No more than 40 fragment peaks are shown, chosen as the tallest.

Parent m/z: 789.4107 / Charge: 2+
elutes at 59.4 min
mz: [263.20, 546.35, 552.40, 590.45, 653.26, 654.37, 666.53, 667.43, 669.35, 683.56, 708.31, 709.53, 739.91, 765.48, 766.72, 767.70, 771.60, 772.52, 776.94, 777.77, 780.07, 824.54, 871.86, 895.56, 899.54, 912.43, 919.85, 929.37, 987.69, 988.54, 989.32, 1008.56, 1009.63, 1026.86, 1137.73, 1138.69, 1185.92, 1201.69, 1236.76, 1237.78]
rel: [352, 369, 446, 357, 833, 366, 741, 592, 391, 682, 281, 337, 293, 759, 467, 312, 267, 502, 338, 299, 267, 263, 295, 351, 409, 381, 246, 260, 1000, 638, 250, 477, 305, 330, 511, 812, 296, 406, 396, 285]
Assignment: VLEVENEVNYLEK
Confidence: 0.90
Modified residues: none | Calculated monoisotopic mass: 1576.7985 Da | Bond coverage: 8 of 12 | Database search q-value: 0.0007
Annotation: y4 at 552.40; y5 at 666.53; y11++ at 683.56; y12++ at 739.91; y6 at 765.48; b8 at 912.43; y8 at 1008.56; y8 iso1 at 1009.63; y9 at 1137.73; y10 at 1236.76; y10 iso1 at 1237.78

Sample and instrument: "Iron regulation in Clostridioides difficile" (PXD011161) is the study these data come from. The sample was taken from Clostridioides difficile 050-P50-2011. Sample details: material: cells (cytoplasmic proteome); genotype: wild type; treatment: high iron; dose: 15 µM iron; time: exponential growth phase; medium: Clostridium difficile minimal medium (CDMM). Proteins were subjected to digestion with trypsin. Fragmentation was carried out by CID, with LTQ Orbitrap Elite as the instrument. The fragment scans are low resolution (about ±0.5 m/z).